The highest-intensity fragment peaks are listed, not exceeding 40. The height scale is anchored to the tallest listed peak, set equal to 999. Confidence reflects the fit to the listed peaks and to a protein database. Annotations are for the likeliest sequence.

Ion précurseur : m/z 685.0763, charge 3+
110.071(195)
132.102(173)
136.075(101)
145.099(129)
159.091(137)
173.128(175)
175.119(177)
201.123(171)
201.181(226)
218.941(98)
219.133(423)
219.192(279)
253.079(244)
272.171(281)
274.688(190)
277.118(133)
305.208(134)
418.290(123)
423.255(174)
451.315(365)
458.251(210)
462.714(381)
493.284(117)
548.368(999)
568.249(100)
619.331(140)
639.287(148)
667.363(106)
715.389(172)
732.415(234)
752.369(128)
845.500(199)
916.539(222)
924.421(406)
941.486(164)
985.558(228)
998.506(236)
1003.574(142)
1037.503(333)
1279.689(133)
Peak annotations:
451.315 → y1
548.368 → y2
274.688 → y2^2
619.331 → b3
732.415 → b4
845.500 → b5
916.539 → b6
1003.574 → b7
1279.689 → b9
715.389 → b4-NH3
985.558 → b7-H2O
Peptide candidates:
#1 [iTRAQ8plex]-QGELLASFELLPK[iTRAQ8plex]: 0.99
Modifications: an iTRAQ 8-plex tag on the N-terminus and an iTRAQ 8-plex tag on K13 | Molecular formula: C81[13C]14H157N21[15N]2O26 | Theoretical neutral mass: 2052.2081 Da | Backbone bonds with an ion: 8 of 12 | Organism: Penaeus vannamei | Observed mass: 2052.207 Da

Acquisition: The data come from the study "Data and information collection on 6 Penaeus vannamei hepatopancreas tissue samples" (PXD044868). In terms of species, the sample is from Penaeus vannamei. Hepatopancreas protein extraction, iTRAQ labelling of pooled subgroups (3 per group), LC-MS/MS on a Q Exactive HF. Protein cleavage by trypsin. The experiment used Q Exactive HF as its mass spectrometer.